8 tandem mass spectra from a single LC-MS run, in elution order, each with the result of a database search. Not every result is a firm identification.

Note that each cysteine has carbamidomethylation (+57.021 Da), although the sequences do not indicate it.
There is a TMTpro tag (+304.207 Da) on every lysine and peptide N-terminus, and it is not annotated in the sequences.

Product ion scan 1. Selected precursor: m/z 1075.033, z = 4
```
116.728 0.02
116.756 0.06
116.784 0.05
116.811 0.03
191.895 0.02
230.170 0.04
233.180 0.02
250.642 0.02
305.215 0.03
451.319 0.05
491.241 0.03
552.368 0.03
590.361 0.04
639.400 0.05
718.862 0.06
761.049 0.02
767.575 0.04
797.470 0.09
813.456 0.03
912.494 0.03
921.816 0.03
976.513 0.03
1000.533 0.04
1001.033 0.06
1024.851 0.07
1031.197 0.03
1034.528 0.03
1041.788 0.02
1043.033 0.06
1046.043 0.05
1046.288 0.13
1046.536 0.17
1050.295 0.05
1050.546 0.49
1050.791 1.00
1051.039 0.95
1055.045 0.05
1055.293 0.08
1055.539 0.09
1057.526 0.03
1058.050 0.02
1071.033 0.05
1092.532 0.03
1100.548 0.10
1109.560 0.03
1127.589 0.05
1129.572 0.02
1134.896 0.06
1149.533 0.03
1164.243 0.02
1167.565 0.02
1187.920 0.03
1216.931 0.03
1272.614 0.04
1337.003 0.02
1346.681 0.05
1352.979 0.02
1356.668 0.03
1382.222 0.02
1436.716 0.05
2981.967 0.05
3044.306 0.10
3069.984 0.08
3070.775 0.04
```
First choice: ERPGSTGEGDLVS(ph)LREN(deam)DMKPPDNTDSASTK (0.90)
Elemental formula: C157[13C]21H294N43[15N]6O68PS
Calculated monoisotopic mass: 4296.1039 Da
Peak annotations:
mz,ion
305.215,cleaved tag
451.319,y1
552.368,y2
590.361,b2
639.400,y3
718.862,y11²⁺
797.470,y5
813.456,b5-H2O
912.494,y6
1000.533,y13²⁺
1001.033,y13²⁺ isotope
1043.033,b17-H3PO4²⁺
1050.546,precursor-H3PO4⁴⁺
1050.791,precursor-H3PO4⁴⁺ isotope
1051.039,precursor-H3PO4⁴⁺ 2nd isotope
1057.526,b23³⁺
1058.050,y14²⁺
1109.560,y8-H2O
1127.589,y8
1149.533,b18²⁺
1167.565,b26³⁺
1272.614,b10-H2O
1382.222,b20-H3PO4²⁺
1436.716,y11

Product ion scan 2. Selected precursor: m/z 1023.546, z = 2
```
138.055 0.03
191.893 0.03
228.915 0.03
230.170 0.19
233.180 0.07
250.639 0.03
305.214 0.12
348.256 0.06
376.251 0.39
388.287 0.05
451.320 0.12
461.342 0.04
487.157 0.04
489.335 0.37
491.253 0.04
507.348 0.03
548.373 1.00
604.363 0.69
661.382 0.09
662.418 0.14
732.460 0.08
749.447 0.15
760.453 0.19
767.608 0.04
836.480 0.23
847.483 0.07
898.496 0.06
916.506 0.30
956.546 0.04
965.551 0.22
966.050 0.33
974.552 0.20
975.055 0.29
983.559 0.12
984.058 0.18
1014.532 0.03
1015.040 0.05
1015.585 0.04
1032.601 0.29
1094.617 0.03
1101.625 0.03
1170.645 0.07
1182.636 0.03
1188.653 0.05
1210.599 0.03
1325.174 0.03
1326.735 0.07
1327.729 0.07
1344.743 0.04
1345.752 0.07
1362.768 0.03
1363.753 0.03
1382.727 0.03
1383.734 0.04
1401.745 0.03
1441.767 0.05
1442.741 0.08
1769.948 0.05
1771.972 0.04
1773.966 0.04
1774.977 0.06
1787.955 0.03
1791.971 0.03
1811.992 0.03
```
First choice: ALN(deam)GVS(ph)SPVSSNPK (0.90)
Elemental formula: C73[13C]14H147N18[15N]4O31P
Calculated monoisotopic mass: 2045.0691 Da
Peak annotations:
mz,ion
305.214,cleaved tag
348.256,a1
376.251,b1
451.320,y1
461.342,a2
489.335,b2
548.373,y2
604.363,b3
661.382,b4
662.418,y3
732.460,a5
749.447,y4
760.453,b5
836.480,y5
916.506,b7-H3PO4
974.552,precursor-H3PO4²⁺
975.055,precursor-H3PO4²⁺ isotope
1014.532,precursor-H2O²⁺
1015.040,precursor-H2O²⁺ isotope
1032.601,y7
1101.625,y8-H2O
1188.653,y9-H3PO4
1210.599,b9
1344.743,y11-H3PO4
1345.752,y11-H3PO4 isotope

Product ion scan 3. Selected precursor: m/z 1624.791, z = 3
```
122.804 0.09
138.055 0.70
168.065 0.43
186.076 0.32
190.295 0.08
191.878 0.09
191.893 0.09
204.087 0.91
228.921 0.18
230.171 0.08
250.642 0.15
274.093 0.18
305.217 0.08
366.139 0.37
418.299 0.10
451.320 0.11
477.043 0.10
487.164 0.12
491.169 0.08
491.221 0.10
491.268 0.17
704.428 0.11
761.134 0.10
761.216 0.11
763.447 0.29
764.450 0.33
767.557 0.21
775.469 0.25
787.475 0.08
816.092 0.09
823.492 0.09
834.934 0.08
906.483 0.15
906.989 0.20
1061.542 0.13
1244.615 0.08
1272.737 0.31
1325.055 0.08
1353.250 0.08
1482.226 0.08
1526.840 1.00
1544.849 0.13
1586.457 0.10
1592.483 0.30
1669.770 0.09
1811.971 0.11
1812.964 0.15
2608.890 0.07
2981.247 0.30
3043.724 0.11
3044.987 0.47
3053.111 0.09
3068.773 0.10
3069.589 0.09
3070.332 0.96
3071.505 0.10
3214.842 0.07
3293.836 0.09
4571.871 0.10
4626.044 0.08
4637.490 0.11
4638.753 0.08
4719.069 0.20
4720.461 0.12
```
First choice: LSAGAAPS(ph)EESPERPVEPTEEQQQQPPTEDPQFLHQAK isolated at M+1 (0.20); alternatively LSAGAAPSEES(ph)PERPVEPTEEQQQQPPTEDPQFLHQAK isolated at M+1 (0.20); alternatively LSAGAAPS(ph)EESPERPVEPTEEQQQQ(deam)PPTEDPQFLHQAK (0.05); alternatively LSAGAAPS(ph)EESPERPVEPTEEQ(deam)QQQPPTEDPQFLHQAK (0.05)
Peak annotations, taking the likeliest candidate:
mz,ion
305.217,cleaved tag
418.299,b1
451.320,y1
704.428,b5
775.469,b6
787.475,y4
834.934,b14-H3PO4²⁺
906.483,y13²⁺
906.989,y13²⁺ isotope
1272.737,y8
1669.770,b28-NH3²⁺
1811.971,y13
1812.964,y13 isotope

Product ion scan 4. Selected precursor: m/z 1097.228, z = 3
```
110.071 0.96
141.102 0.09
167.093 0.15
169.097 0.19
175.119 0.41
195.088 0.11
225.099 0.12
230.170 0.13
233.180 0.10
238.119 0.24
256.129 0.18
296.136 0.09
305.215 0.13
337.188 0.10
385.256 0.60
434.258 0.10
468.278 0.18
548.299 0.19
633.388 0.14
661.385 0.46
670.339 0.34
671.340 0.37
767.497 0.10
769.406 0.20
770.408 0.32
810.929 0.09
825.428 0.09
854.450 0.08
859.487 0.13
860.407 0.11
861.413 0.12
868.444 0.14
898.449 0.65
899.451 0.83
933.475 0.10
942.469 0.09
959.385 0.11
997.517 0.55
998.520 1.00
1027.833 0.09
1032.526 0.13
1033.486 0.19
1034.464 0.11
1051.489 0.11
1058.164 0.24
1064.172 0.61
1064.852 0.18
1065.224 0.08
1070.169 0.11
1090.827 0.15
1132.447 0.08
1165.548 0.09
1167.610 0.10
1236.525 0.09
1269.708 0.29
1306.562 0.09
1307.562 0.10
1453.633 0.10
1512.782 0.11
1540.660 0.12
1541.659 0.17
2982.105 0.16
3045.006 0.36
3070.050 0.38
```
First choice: ENIPTPALEPQTTVIHNPDGNKES(ph) (0.30); alternatively ENIPTPALEPQTT(ph)VIHNPDGNKES (0.15); alternatively ENIPTPALEPQT(ph)TVIHNPDGNKES (0.10)
Positional isomers that this scan does not fully resolve.
Peak annotations, taking the likeliest candidate:
mz,ion
110.071,immonium H
305.215,cleaved tag
434.258,b1
548.299,b2
633.388,a3
661.385,b3
859.487,b5
861.413,y4
898.449,y13²⁺
1032.526,y7-H3PO4
1269.708,b9

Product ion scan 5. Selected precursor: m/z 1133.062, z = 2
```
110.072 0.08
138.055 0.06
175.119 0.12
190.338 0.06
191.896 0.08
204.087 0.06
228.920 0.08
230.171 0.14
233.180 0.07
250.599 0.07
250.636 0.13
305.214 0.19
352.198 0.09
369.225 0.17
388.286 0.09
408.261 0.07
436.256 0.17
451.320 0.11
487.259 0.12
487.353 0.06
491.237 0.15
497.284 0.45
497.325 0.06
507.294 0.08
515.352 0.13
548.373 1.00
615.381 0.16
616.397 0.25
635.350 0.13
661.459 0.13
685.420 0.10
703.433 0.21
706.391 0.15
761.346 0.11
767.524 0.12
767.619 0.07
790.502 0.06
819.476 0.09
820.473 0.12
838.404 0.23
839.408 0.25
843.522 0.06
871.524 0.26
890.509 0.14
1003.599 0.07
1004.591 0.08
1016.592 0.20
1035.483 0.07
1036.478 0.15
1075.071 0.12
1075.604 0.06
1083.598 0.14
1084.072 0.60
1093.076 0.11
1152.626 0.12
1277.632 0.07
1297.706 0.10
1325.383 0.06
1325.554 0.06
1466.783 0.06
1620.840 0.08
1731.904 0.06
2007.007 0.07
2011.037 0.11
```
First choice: MAQALALQAGS(ph)PEDGAPPR isolated at M+1 (0.95); alternatively MAQALALQ(deam)AGS(ph)PEDGAPPR (0.05)
A deamidated peptide is hard to tell from a heavier isotope of the unmodified one.
Elemental formula: C87[13C]7H156N25[15N]2O33PS
Calculated monoisotopic mass: 2263.0993 Da
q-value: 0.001
Peak annotations, taking the likeliest candidate:
mz,ion
175.119,y1
305.214,cleaved tag
352.198,y3-NH3
369.225,y3
408.261,a1
436.256,b1
497.284,y5
507.294,b2
635.350,b3
706.391,b4
819.476,b5
820.473,b5 isotope
838.404,y8
839.408,y8 isotope
890.509,b6
1003.599,b7
1035.483,y11-H3PO4
1036.478,y11-H3PO4 isotope

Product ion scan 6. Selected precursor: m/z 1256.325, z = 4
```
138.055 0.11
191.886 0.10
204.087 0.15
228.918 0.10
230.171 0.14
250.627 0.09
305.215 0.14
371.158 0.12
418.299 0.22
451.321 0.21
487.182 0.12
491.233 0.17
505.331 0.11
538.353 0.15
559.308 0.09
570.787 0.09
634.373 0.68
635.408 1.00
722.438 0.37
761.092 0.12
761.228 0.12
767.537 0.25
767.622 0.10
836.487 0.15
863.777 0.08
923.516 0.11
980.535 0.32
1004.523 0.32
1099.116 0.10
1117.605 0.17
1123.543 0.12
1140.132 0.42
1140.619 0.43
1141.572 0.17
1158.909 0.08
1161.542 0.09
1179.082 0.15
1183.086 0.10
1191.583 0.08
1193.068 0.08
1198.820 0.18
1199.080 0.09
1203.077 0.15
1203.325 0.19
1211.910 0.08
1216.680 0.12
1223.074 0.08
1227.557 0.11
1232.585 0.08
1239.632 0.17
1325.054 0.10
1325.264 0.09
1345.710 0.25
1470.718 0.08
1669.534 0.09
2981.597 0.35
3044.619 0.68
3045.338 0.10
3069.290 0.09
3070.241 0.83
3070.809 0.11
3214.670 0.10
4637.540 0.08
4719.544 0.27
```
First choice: LSEPGTDLVEPS(ph)PKHTPNT(ph)S(ph)DNEGSDTEVCGSNSPSK (0.60); alternatively LSEPGTDLVEPS(ph)PKHT(ph)PNTS(ph)DNEGSDTEVCGSNSPSK (0.15); alternatively LSEPGTDLVEPS(ph)PKHT(ph)PNT(ph)SDNEGSDTEVCGSNSPSK (0.05); alternatively LSEPGTDLVEPSPKHT(ph)PNTS(ph)DNEGS(ph)DTEVCGSNSPSK (0.05)
Positional isomers that this scan does not fully resolve.
Peak annotations, taking the likeliest candidate:
mz,ion
305.215,cleaved tag
371.158,SEPG internal
418.299,b1
451.321,y1
505.331,b2
538.353,y2
570.787,y8²⁺
634.373,b3
635.408,y3
722.438,y4
836.487,y5
923.516,y6
980.535,y7
1004.523,b7
1117.605,b8
1123.543,y8-NH3
1140.132,b16-H3PO4²⁺
1216.680,b9
1239.632,y9
1325.054,y22-H3PO4²⁺
1345.710,b10

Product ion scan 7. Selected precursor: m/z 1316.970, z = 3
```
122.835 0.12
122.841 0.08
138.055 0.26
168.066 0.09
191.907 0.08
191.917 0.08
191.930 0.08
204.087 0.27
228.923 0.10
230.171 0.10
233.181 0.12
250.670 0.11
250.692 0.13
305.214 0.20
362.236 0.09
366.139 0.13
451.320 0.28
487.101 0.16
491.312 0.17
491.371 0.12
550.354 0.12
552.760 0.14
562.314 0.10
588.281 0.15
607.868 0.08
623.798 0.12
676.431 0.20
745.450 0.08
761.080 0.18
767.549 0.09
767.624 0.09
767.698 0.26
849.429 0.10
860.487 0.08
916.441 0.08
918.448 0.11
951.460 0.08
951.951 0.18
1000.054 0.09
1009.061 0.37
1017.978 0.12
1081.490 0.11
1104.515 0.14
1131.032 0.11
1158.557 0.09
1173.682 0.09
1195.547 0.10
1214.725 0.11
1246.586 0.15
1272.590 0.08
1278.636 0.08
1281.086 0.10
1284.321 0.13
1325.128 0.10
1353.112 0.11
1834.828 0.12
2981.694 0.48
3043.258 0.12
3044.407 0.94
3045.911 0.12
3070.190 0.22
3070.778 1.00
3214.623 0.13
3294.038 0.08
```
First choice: GAESAES(ph)ADAAIMN(deam)NDPNFTETIDESKK (0.40); alternatively GAESAES(ph)ADAAIMNN(deam)DPNFTETIDESKK (0.35); alternatively GAESAES(ph)ADAAIMNNDPNFTETIDESKK isolated at M+1 (0.15)
A deamidated peptide is hard to tell from a heavier isotope of the unmodified one.
Peak annotations, taking the likeliest candidate:
mz,ion
305.214,cleaved tag
362.236,b1
451.320,y1
550.354,y4²⁺
562.314,b3
607.868,y5²⁺
849.429,b6
918.448,b7-H3PO4
1000.054,y12-H2O²⁺
1009.061,y12²⁺
1104.515,b9-H3PO4
1214.725,y5
1246.586,b11-H3PO4
1284.321,precursor-H3PO4³⁺

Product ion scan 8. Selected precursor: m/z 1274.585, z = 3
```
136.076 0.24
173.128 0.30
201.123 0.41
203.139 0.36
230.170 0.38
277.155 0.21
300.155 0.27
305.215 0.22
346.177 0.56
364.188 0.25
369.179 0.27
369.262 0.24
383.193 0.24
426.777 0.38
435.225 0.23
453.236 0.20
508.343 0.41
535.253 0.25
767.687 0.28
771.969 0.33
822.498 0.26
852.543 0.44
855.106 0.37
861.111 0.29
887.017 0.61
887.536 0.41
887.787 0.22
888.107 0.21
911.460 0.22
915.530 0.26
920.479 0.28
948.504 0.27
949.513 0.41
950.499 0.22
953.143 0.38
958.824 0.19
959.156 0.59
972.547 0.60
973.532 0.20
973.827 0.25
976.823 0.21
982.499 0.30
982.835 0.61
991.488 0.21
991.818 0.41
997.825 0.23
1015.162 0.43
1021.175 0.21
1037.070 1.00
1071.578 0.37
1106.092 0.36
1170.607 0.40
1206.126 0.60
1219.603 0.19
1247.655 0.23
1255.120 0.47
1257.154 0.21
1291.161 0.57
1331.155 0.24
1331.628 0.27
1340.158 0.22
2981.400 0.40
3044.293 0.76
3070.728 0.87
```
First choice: KDKEETEGNES(ph)S(ph)EATS(ph)PVNAIYSLA (0.85); alternatively KDKEETEGNES(ph)S(ph)EAT(ph)SPVNAIYSLA (0.10)
Positional isomers that this scan does not fully resolve.
Elemental formula: C135[13C]21H255N32[15N]6O65P3
Calculated monoisotopic mass: 3820.7556 Da
Peak annotations, taking the likeliest candidate:
mz,ion
136.076,immonium Y
203.139,y2
305.215,cleaved tag
346.177,IYS-H2O internal
364.188,IYS internal
369.262,b1²⁺
426.777,b2²⁺
435.225,y4-H2O
453.236,y4
771.969,b5²⁺
822.498,b6²⁺
852.543,b2
887.017,b7²⁺
915.530,b8²⁺
972.547,b9²⁺
1037.070,b10²⁺
1071.578,b11-H3PO4²⁺
1219.603,b13-H3PO4²⁺
1255.120,b14-H3PO4²⁺

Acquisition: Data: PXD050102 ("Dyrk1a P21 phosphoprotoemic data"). The sample under study is from Mus musculus. Conditions of this sample: material: whole brain; time: postnatal day 21; extract: phosphopeptide immunoaffinity enrichment. Proteolysis: trypsin. Note that the data were acquired on Orbitrap Fusion with HCD fragmentation.